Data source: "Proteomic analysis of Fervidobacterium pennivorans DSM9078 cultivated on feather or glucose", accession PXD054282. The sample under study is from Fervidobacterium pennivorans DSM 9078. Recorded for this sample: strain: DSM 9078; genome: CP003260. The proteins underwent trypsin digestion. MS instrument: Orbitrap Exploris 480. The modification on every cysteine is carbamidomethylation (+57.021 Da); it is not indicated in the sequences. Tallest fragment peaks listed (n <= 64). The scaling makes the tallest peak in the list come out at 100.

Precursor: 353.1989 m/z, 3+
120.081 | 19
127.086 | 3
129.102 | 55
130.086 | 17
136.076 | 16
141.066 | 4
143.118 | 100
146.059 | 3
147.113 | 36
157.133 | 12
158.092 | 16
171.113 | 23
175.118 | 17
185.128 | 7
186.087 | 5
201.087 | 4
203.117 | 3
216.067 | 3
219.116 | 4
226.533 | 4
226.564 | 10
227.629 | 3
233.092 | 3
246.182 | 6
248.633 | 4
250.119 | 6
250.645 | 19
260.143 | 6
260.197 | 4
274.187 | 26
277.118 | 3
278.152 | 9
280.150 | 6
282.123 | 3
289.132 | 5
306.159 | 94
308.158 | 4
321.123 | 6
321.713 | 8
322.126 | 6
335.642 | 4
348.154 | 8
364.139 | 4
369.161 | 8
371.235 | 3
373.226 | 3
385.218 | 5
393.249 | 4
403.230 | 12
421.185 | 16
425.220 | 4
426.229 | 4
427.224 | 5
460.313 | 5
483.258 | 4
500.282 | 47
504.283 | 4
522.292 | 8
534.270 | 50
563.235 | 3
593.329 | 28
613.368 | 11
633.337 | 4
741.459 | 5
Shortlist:
1. NAMKIPEVR | 99%
Elemental formula: C45H80N14O13S; Calculated mass: 1056.5750 Da; Error: -0.1 ppm; Cleavages seen: 7 of 8; Source protein: Protein translocase subunit SecY (secY, H9UD77); Position in protein: 7-15; Species: Fervidobacterium pennivorans; Observed mass: 1056.575 Da; Stretches of unproven order: N1-A2
Ion assignments:
120.081 | 19 "unassigned"
127.086 | 3 "unassigned"
129.102 | 55 "unassigned"
130.086 | 17 "unassigned"
136.076 | 16 "unassigned"
141.066 | 4 "unassigned"
143.118 | 100 "unassigned"
146.059 | 3 "unassigned"
147.113 | 36 "unassigned"
157.133 | 12 "unassigned"
158.092 | 16 "a2+"
171.113 | 23 "unassigned"
175.118 | 17 "y1+"
185.128 | 7 "unassigned"
186.087 | 5 "b2+"
201.087 | 4 "unassigned"
203.117 | 3 "unassigned"
216.067 | 3 "unassigned"
219.116 | 4 "unassigned"
226.533 | 4 "unassigned"
226.564 | 10 "unassigned"
227.629 | 3 "unassigned"
233.092 | 3 "unassigned"
246.182 | 6 "unassigned"
248.633 | 4 "unassigned"
250.119 | 6 "unassigned"
250.645 | 19 "y4++"
260.143 | 6 "unassigned"
260.197 | 4 "unassigned"
274.187 | 26 "y2+"
277.118 | 3 "unassigned"
278.152 | 9 "unassigned"
280.150 | 6 "unassigned"
282.123 | 3 "unassigned"
289.132 | 5 "a3+"
306.159 | 94 "unassigned"
308.158 | 4 "unassigned"
321.123 | 6 "unassigned"
321.713 | 8 "unassigned"
322.126 | 6 "unassigned"
335.642 | 4 "unassigned"
348.154 | 8 "unassigned"
364.139 | 4 "unassigned"
369.161 | 8 "unassigned"
371.235 | 3 "y6++"
373.226 | 3 "int MKI"
385.218 | 5 "y3-H2O+"
393.249 | 4 "unassigned"
403.230 | 12 "y3+"
421.185 | 16 "unassigned"
425.220 | 4 "unassigned"
426.229 | 4 "unassigned"
427.224 | 5 "unassigned"
460.313 | 5 "unassigned"
483.258 | 4 "y4-NH3+"
500.282 | 47 "y4+"
504.283 | 4 "unassigned"
522.292 | 8 "unassigned"
534.270 | 50 "unassigned"
563.235 | 3 "unassigned"
593.329 | 28 "unassigned"
613.368 | 11 "y5+"
633.337 | 4 "unassigned"
741.459 | 5 "y6+"